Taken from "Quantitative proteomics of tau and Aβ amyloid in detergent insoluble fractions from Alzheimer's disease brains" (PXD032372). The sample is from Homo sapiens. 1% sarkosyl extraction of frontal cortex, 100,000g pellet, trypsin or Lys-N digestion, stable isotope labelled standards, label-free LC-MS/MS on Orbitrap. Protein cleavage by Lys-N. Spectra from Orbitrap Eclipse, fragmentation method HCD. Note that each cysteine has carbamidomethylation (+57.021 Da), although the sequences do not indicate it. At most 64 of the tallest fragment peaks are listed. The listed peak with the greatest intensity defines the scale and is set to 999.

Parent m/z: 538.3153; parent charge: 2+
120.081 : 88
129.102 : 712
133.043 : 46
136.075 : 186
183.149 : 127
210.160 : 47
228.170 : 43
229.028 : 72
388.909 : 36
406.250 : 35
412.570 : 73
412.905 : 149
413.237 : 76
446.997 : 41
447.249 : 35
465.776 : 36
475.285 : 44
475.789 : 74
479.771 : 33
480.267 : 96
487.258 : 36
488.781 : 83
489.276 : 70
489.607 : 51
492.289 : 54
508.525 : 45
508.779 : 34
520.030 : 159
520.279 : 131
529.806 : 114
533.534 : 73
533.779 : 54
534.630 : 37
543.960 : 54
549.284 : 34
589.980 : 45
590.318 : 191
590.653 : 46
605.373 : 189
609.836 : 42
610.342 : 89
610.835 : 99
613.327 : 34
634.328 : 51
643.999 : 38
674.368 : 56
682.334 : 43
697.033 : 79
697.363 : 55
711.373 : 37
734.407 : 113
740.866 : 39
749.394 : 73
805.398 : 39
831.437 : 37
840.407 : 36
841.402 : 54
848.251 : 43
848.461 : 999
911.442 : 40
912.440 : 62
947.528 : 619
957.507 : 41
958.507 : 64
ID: KVNELRAFV (very high, 99%)
Chemical formula: C49H82N14O13 | Calculated mass: 1074.6186 Da | Precursor mass error: -2.4 ppm | Explained intensity: 37% | Precursor neutral mass: 1074.616 Da | Stretches of unproven order: R6-A7
Peak labels: [(848.461, "y7"), (947.528, "y8"), (605.373, "y5"), (529.806, "precursor-NH3++"), (734.407, "y6"), (120.081, "immonium F"), (492.289, "y4"), (210.160, "b2-H2O"), (228.170, "b2"), (831.437, "y7-NH3"), (406.250, "b7++"), (479.771, "b8++")]